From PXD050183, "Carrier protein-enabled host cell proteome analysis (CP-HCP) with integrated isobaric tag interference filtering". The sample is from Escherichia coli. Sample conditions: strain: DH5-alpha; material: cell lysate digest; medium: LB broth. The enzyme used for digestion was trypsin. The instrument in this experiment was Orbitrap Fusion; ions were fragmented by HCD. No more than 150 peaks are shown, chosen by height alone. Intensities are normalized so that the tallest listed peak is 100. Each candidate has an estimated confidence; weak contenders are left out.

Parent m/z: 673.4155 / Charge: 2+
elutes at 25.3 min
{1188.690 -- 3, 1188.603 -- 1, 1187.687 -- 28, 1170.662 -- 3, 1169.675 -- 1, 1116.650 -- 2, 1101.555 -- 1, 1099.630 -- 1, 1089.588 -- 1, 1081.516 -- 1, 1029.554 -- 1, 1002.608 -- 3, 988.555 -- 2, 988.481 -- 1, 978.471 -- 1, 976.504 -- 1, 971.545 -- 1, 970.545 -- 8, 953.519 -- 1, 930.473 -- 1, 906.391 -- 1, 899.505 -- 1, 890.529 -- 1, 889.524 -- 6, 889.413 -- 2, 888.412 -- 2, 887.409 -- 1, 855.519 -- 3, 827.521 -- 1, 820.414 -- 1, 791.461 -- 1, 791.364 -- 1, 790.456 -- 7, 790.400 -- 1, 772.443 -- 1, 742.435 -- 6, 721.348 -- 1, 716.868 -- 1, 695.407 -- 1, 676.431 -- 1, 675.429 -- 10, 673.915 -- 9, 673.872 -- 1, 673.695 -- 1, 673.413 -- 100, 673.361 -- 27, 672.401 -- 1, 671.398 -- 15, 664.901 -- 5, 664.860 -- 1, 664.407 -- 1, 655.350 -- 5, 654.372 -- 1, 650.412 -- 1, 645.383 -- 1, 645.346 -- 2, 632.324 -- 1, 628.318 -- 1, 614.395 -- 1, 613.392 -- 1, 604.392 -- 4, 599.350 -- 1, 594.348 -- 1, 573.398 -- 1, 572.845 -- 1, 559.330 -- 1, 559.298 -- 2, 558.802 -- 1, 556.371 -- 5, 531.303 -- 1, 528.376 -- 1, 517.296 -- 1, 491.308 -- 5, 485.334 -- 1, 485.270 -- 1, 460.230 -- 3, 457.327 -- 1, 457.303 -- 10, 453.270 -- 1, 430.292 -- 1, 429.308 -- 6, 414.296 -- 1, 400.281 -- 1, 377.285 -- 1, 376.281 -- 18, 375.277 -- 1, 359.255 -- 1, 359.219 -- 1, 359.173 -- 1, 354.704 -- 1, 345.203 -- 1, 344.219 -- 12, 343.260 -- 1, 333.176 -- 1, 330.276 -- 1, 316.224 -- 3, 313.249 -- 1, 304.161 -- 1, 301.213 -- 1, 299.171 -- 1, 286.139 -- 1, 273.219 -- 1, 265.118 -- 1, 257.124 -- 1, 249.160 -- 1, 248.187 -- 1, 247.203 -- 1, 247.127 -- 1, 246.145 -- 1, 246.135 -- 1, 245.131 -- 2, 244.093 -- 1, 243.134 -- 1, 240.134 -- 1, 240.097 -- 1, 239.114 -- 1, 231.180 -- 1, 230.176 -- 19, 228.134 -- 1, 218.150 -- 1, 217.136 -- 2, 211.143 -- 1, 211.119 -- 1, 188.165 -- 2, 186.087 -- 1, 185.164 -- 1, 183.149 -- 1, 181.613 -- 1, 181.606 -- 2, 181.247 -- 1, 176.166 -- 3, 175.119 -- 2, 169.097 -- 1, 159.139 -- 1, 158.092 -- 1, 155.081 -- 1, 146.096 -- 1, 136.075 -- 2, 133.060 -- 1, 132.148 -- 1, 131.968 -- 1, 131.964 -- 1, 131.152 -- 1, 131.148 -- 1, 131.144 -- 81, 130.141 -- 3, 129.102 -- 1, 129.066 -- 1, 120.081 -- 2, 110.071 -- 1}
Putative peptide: [TMT6plex]-NIVDAIDK[TMT6plex]
Confidence: 0.99
Chemical formula: C54[13C]8H106N12[15N]2O18
Monoisotopic mass: 1344.8019 Da
Error: +10.8 ppm
Intensity explained: 65%
Bonds covered: 7 of 7
From protein: D-alanine--D-alanine ligase A (ddlA, P0A6J9)
Position in protein: 26-33
Residues the ladder does not order: none
Explained peaks:
130.141  reporter
131.144  reporter
131.148  reporter
131.152  reporter
286.139  internal VDA
316.224  a1
344.219  b1
359.255  y1-NH3
376.281  y1
377.285  y1 isotope
429.308  a2
457.303  b2
491.308  y2
528.376  a3
556.371  b3
604.392  y3
654.372  b4-NH3
664.407  prec-H2O++
664.901  prec-NH3++
671.398  b4
672.401  b4 isotope
673.413  prec++
673.915  prec++ isotope
675.429  y4
676.431  y4 isotope
742.435  b5
772.443  y5-H2O
790.456  y5
791.461  y5 isotope
827.521  a6
855.519  b6
889.524  y6
890.529  y6 isotope
953.519  b7-NH3
970.545  b7
971.545  b7 isotope
1002.608  y7